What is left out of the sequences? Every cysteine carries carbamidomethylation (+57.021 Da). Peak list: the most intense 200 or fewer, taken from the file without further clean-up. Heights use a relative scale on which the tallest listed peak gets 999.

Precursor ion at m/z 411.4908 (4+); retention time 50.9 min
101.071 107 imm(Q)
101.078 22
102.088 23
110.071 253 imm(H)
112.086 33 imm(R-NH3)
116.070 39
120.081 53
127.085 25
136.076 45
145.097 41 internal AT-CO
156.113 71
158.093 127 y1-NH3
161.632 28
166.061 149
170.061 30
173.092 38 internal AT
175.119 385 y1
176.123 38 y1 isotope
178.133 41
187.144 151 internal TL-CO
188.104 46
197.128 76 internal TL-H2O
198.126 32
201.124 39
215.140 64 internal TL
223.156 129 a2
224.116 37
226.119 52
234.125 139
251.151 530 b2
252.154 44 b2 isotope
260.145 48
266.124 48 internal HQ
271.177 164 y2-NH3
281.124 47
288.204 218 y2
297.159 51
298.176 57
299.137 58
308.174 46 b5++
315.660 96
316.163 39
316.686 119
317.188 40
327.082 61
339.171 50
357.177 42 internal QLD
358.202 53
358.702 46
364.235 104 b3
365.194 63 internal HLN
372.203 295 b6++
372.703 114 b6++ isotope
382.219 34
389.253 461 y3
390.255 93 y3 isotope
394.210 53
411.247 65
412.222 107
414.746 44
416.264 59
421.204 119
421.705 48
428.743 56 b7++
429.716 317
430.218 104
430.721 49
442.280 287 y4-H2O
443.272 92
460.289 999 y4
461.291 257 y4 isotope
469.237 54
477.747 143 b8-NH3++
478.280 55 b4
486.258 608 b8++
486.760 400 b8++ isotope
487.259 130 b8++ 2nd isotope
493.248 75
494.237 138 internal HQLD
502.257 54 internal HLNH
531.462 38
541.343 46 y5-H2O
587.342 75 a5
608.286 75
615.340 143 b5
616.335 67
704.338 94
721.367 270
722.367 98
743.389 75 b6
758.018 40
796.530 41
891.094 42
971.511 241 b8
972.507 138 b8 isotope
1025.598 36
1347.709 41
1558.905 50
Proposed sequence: LHLNHQLDLVATLR
Assignment confidence: secure
Also possible: none
Formula: C73H123N23O20
Calculated mass: 1641.9315 Da
Precursor mass error: +1.6 ppm
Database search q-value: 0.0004
Protein: Alpha-2-antiplasmin isoform X1 (SERPINF2, A0A6J2B382)
Protein positions: 436-449
Protein's organism: Zalophus californianus
Measured neutral mass: 1641.934 Da
Order not fixed by the main ion series: L1-H2, L9-V10

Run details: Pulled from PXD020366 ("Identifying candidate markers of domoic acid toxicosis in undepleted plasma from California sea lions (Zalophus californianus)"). Organism: Zalophus californianus. Experimental condition: material: plasma, undepleted. The proteins were cleaved with trypsin. What were the spectra measured on? Orbitrap Fusion Lumos.